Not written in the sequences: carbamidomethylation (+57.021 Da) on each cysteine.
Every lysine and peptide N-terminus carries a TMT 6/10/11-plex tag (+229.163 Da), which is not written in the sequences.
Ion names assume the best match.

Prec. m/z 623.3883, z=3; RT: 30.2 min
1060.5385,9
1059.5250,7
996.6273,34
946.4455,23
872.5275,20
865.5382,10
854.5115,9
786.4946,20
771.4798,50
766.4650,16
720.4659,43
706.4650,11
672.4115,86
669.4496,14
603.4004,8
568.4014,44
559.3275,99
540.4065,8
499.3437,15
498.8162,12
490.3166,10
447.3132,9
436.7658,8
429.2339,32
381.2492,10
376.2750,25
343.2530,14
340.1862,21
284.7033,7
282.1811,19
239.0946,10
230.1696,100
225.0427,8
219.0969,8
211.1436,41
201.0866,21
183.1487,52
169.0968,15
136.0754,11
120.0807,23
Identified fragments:
m/z 219.10: y2
m/z 429.23: y4
m/z 786.49: y5
m/z 996.63: y7
m/z 498.82: y7(2+)
m/z 343.25: b1
m/z 559.33: b3
m/z 672.41: b4
m/z 771.48: b5
m/z 872.53: b6
m/z 720.47: b9(2+)
m/z 201.09: y2-H2O
m/z 854.51: b6-H2O
m/z 183.15: int. PL-CO
m/z 211.14: int. PL
m/z 340.19: int. PLE
m/z 568.40: int. PLK
m/z 669.45: int. TPLK
m/z 230.17: whole tag
Best candidate: LTDLVTPLKPLEA (confidence 99%)
Monoisotopic mass: 1867.1436 Da; Bonds covered: 8 of 12; Cleavage: one end was not made by the enzyme; Order not fixed by the main ion series: T2-D3, P7-L8, P10-L11, E12-A13

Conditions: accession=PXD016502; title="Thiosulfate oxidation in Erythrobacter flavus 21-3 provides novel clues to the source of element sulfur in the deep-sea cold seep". Source species: Qipengyuania flava. Cells lysed in 8 M urea with sonication, reduced, alkylated and digested with trypsin; TMT labelled; high-pH reversed-phase fractionation into 18 fractions; nanoLC-MS/MS on a Q Exactive Plus with an EASY-nLC 1000. Conditions of this sample: strain: 21-3; genome: CP032228; material: cells; genotype: wild type; medium: 2216E marine broth in artificial seawater. The proteins underwent trypsin digestion. The instrument was Q Exactive Plus, and the fragmentation method was HCD.